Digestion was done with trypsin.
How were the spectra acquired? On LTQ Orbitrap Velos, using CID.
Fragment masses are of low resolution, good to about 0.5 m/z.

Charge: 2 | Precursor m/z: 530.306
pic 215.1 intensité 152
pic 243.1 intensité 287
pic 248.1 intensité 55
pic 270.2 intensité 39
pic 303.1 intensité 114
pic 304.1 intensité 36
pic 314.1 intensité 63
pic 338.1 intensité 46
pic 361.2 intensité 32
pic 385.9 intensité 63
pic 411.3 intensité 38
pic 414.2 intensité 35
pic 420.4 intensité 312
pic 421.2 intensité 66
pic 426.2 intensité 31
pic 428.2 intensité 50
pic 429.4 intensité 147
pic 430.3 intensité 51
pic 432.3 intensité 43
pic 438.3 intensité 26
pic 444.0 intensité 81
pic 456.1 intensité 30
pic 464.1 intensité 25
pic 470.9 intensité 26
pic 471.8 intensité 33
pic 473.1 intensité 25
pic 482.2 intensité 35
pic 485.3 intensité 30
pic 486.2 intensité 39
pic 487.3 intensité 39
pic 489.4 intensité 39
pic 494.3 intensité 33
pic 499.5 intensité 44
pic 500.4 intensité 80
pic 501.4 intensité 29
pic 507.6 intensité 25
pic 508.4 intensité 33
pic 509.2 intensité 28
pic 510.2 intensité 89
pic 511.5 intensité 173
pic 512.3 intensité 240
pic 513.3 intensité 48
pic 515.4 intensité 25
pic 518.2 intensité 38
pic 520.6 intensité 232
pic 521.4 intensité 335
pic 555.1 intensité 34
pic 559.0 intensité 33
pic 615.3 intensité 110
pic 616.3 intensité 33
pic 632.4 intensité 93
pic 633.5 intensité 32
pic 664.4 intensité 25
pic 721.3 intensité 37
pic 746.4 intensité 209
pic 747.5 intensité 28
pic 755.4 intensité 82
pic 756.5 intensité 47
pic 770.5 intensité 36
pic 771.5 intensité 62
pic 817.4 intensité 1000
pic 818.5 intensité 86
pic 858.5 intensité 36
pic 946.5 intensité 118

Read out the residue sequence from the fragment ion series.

The precursor sits at m/z 530.306 with charge 2+, so the neutral mass is 1058.597 Da.

y ions read from the C-terminal end; the starting point is water plus a proton (19.018):
y2 248.1: +229.1 = a gap (could be D + N, or K/Q + T, in either order)
y3 361.2: +113.1 = L/I
y4 432.3: +71.1 = A
y6 632.4: +200.1 = a gap (could be A + E, or C + P, or L/I + S, or T + V, in either order)
y7 746.4: +114.0 = N
y8 817.4: +71.0 = A
y9 946.5: +129.1 = E
From the final y ion to the whole peptide (MH+): 113.1 = L/I

From a start of one proton (1.007), the b ions read from the N-terminal end:
b2 243.1: +242.1 = a gap (could be E + L/I, or K/Q + N, in either order)
b3 314.1: +71.0 = A
b4 428.2: +114.1 = N

Together the steps give LEAN{200.1}AL{229.1}, with each open stretch written as its mass. Leu and Ile weigh the same, so both are written L.

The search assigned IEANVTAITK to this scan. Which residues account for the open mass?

VT weighs 200.116, for the gap of 200.1.
TK weighs 229.143, for the gap of 229.1.
The peptide's calculated mass is 1058.597 Da.

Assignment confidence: near certain
Assignments:
* 215.1 = a2
* 243.1 = b2
* 248.1 = y2
* 314.1 = b3
* 361.2 = y3
* 414.2 = y4-H2O
* 428.2 = b4
* 432.3 = y4
* 510.2 = b5-NH3
* 521.4 = parent-H2O^2+
* 615.3 = y6-NH3
* 616.3 = y6-NH3 13C
* 632.4 = y6
* 633.5 = y6 13C
* 746.4 = y7
* 747.5 = y7 13C
* 817.4 = y8
* 818.5 = y8 13C
* 946.5 = y9